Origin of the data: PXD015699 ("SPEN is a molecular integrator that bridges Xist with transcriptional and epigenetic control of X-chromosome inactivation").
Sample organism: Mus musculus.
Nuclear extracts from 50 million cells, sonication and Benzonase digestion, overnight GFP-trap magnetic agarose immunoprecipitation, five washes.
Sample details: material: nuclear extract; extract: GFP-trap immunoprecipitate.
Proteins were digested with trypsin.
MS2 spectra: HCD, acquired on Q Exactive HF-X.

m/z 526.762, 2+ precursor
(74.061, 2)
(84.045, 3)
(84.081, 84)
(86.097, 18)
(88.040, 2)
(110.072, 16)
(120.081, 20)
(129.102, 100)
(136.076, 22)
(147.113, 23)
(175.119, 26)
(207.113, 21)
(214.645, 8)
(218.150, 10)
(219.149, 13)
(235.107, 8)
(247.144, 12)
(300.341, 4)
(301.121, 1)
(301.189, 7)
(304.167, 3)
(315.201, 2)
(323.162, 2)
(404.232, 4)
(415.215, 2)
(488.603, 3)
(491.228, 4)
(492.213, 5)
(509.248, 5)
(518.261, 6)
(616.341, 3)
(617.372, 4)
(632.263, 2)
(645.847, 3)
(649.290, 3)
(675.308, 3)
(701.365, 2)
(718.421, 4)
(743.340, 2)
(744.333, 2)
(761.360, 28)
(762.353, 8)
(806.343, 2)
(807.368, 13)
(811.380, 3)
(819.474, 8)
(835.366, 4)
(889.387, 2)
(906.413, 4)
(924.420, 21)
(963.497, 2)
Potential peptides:
1) KYGEGNWAK, probability 99%
Modifications: none
Calculated mass: 1051.5087 Da
Explained intensity: 56%
Bonds covered: 5 of 8
Protein's organism: Mus musculus
Neutral mass: 1051.509 Da
Identified fragments:
84.045 → imm(E-H2O)
84.081 → imm(K-NH3)
129.102 → y1-H2O
136.076 → imm(Y)
147.113 → y1
218.150 → y2
404.232 → y3
632.263 → b6-NH3
649.290 → b6
743.340 → y7-H2O
744.333 → y7-NH3
761.360 → y7
835.366 → b7
889.387 → b8-NH3
906.413 → b8
924.420 → y8